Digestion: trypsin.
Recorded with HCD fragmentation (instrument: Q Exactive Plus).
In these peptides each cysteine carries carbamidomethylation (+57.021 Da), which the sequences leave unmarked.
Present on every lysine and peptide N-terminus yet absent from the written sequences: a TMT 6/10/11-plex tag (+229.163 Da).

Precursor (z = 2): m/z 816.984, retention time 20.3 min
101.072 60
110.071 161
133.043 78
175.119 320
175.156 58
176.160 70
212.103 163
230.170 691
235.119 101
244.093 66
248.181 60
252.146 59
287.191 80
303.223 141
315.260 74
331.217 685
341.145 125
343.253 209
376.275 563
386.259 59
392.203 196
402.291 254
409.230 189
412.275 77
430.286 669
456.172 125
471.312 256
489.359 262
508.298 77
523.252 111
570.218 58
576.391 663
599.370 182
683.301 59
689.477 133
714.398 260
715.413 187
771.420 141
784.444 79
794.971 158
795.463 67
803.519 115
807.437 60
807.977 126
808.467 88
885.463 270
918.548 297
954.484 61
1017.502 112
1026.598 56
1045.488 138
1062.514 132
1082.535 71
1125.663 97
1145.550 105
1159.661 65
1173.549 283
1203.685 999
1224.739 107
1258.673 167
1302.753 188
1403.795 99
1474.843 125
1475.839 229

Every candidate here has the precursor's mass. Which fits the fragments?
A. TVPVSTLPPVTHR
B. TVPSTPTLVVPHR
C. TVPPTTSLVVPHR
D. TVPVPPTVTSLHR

TVPSTPTLVVPHR, option B.

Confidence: 99%
Interpreted peaks:
- 175.119: y1+
- 409.230: y3+
- 508.298: y4+
- 918.548: y8+
- 1203.685: y11+
- 1302.753: y12+
- 331.217: b1+
- 430.286: b2+
- 715.413: b5+
- 1026.598: b8+
- 1125.663: b9+
- 1224.739: b10+
- 392.203: y3-NH3+
- 412.275: b2-H2O+
- 303.223: a1+
- 402.291: a2+
- 807.977: precursor-H2O++
- 808.467: precursor-NH3++
- 235.119: internal PH
- 110.071: imm H
- 230.170: intact tag